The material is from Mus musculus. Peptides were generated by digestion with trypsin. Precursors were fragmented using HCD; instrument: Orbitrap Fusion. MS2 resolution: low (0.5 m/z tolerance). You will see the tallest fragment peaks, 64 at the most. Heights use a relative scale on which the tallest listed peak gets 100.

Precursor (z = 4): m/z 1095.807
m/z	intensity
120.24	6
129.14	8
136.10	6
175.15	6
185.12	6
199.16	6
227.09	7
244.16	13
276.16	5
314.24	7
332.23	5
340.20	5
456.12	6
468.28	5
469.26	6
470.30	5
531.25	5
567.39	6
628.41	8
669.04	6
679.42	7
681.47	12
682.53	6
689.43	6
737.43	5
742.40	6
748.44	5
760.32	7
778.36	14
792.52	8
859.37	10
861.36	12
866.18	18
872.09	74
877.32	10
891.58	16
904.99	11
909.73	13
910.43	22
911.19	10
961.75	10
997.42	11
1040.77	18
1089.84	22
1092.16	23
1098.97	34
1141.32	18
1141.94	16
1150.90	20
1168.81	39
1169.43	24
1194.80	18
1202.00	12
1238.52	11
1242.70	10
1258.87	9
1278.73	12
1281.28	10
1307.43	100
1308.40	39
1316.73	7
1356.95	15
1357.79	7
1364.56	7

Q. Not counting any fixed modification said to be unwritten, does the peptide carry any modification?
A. No modifications to list.

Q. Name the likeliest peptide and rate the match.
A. ESSEDTEVPLPNKEIVPESGYSASIDEINEADLVRPLLPK
Certainty: high, 99%

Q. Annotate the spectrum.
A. [(244.16, "y2"), (567.39, "y5"), (468.28, "y8++"), (961.75, "y17++"), (1258.87, "y23++"), (1307.43, "y24++"), (872.09, "y24+++"), (1356.95, "y25++"), (904.99, "y25+++"), (1098.97, "y30+++"), (1168.81, "y32+++"), (1202.00, "y33+++"), (1278.73, "y35+++"), (877.32, "b8"), (1194.80, "b22++"), (129.14, "y1-H2O"), (227.09, "y2-NH3"), (340.20, "y3-NH3"), (199.16, "b2-H2O"), (760.32, "b7-H2O"), (859.37, "b8-H2O"), (276.16, "a3"), (778.36, "b7 or b14++"), (997.42, "b18++ or y18++"), (1040.77, "y19++ or b19++"), (1150.90, "y21++ or b21++"), (136.10, "Imm-Y")]